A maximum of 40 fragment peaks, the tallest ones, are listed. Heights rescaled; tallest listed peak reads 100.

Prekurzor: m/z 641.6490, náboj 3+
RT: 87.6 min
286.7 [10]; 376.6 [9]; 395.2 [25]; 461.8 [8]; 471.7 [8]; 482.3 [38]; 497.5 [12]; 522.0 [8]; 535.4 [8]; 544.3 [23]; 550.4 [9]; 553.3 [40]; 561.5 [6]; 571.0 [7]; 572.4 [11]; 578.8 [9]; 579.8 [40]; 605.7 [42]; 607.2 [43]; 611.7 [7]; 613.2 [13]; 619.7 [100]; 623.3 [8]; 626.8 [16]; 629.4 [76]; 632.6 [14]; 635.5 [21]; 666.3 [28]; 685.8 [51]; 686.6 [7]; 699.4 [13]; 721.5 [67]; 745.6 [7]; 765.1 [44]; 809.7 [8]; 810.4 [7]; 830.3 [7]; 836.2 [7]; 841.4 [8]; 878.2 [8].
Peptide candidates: {"(+229.16)-AAPDDPSGFAVLASC(+45.99)AR": "90%"}
Mods: a TMT 6/10/11-plex tag on the N-terminus and methylthio (MMTS) blocking on C15
Elemental formula: C79[13C]4H132N21[15N]O26S2
Mass error: +1.2 ppm
Matched intensity: 55%
Backbone bonds with an ion: 7 of 16
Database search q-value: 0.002
Protein: Sedoheptulokinase (SHPK, Q9UHJ6)
Assignments: 395.2 y3 | 461.8 b8-H2O 2+ | 482.3 y4 | 544.3 b9 2+ | 553.3 y5 | 571.0 b10-H2O 2+ | 579.8 b10 2+ | 613.2 y12 2+ | 629.4 b11 2+ | 666.3 y6 | 685.8 b12 2+ | 699.4 b5 | 721.5 b13 2+ | 765.1 b14 2+ | 830.3 b15-H2O 2+

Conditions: Species of origin: Homo sapiens. The peptides result from digestion with trypsin. Acquisition: CID on Orbitrap Fusion Lumos. The fragment scans are low resolution (about ±0.5 m/z).